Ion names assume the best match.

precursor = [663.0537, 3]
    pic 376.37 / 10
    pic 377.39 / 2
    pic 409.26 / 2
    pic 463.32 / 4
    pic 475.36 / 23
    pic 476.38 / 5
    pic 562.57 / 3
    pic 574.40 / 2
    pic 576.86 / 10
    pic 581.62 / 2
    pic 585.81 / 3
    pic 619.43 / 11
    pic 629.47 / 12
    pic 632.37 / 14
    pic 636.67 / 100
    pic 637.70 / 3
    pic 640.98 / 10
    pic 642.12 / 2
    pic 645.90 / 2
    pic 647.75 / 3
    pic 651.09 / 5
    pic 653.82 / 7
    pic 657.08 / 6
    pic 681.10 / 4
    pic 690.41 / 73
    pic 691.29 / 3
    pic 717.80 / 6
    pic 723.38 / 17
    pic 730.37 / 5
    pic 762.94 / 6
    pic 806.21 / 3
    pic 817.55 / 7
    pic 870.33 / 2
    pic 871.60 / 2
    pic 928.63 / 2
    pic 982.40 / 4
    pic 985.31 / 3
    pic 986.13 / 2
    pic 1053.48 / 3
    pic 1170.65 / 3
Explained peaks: y1 at 376.37 | y1 isotope at 377.39 | y2 at 463.32 | y3 at 562.57 | b4 at 574.40 | b10-H2O++ at 576.86 | b10++ at 585.81 | b11++ at 629.47 | y5 at 730.37 | b14++ at 762.94 | y6 at 817.55 | b10 at 1170.65
Rank 1: (tmt)-AASDPLLSSVSPAVSK(tmt) [0.90]
Modified residues: a TMT 6/10/11-plex tag on the N-terminus and a TMT 6/10/11-plex tag on K16
Share of listed intensity explained: 17%
Precursor neutral mass: 1986.139 Da

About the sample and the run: The sample is from Mus musculus. Digested with trypsin. MS2 fragmentation method: CID. The fragment scans are low resolution (about ±0.5 m/z).